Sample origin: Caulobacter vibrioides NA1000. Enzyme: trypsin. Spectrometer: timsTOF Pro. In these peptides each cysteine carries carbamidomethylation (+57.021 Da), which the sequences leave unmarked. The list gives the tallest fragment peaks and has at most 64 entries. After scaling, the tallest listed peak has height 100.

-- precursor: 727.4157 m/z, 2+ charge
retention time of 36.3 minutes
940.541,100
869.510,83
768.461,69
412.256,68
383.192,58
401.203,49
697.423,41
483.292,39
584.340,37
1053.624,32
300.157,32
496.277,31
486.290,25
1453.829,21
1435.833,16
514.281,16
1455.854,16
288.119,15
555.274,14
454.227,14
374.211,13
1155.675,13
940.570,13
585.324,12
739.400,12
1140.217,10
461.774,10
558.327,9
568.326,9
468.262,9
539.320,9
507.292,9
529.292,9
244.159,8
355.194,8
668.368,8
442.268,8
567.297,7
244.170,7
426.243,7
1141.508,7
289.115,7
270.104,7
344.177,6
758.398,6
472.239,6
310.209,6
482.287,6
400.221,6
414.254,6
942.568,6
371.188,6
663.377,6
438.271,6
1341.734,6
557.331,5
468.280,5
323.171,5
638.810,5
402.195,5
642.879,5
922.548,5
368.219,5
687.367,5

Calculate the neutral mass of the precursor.
1452.817 Da; that is (m/z − 1.00728) times 2.

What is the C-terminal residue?
K = lysine.

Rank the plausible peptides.
IGETIATALTAPAPK
Probability: 99%

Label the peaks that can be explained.
int(GET) at 288.119 | b_3 at 300.157 | b_4-H2O at 383.192 | b_4 at 401.203 | y_4 at 412.256 | y_10-H2O(2+) at 461.774 | y_5 at 483.292 | b_5-H2O at 496.277 | a_6 at 557.331 | y_6 at 584.340 | b_6 at 585.324 | b_7-H2O at 668.368 | y_7 at 697.423 | b_8-H2O at 739.400 | y_8 at 768.461 | y_9 at 869.510 | y_10 at 940.541 | y_11 at 1053.624 | precursor at 1453.829

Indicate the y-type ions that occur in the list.
y4, y5, y6, y7, y8, y9, y10 and y11.